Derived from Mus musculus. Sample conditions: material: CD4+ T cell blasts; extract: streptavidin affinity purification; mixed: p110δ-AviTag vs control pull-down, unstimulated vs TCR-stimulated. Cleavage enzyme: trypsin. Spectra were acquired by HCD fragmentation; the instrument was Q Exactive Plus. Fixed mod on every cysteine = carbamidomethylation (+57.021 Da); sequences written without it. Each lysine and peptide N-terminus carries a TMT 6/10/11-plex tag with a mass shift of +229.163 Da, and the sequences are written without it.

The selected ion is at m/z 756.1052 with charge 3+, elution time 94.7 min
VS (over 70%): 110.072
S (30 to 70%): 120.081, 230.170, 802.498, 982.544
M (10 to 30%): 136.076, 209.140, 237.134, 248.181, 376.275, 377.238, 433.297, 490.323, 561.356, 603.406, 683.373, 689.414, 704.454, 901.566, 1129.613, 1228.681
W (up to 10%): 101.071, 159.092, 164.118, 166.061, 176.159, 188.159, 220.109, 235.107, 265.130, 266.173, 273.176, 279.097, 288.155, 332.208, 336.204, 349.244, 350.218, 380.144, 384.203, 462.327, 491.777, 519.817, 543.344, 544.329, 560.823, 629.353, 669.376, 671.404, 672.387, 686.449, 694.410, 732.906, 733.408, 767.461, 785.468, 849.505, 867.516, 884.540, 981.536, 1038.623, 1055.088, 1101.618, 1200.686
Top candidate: FILTYDFVHVIQQGK, 0.99
Chemical formula: C103[13C]8H170N22[15N]2O26; Monoisotopic mass: 2265.2927 Da; Share of listed intensity explained: 90%; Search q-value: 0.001
Explained peaks: 376.275 [y1] | 433.297 [y2] | 561.356 [y3] | 689.414 [y4] | 802.498 [y5] | 901.566 [y6] | 1038.623 [y7] | 519.817 [y7^2] | 377.238 [b1] | 490.323 [b2] | 603.406 [b3] | 704.454 [b4] | 867.516 [b5] | 982.544 [b6] | 1129.613 [b7] | 1228.681 [b8] | 683.373 [b9^2] | 732.906 [b10^2] | 543.344 [y3-18] | 544.329 [y3-17] | 671.404 [y4-18] | 672.387 [y4-17] | 785.468 [y5-17] | 884.540 [y6-17] | 686.449 [b4-18] | 849.505 [b5-18] | 349.244 [a1] | 462.327 [a2] | 1101.618 [a7] | 1200.686 [a8] | 209.140 [int VH-28] | 237.134 [int VH] | 279.097 [int YD] | 336.204 [int VHV] | 350.218 [int HVI] | 380.144 [int TYD] | 384.203 [int FVH] | 101.071 [immonium Q] | 110.072 [immonium H] | 120.081 [immonium F] | 136.076 [immonium Y] | 230.170 [whole tag] | 733.408 [b10^2 iso1]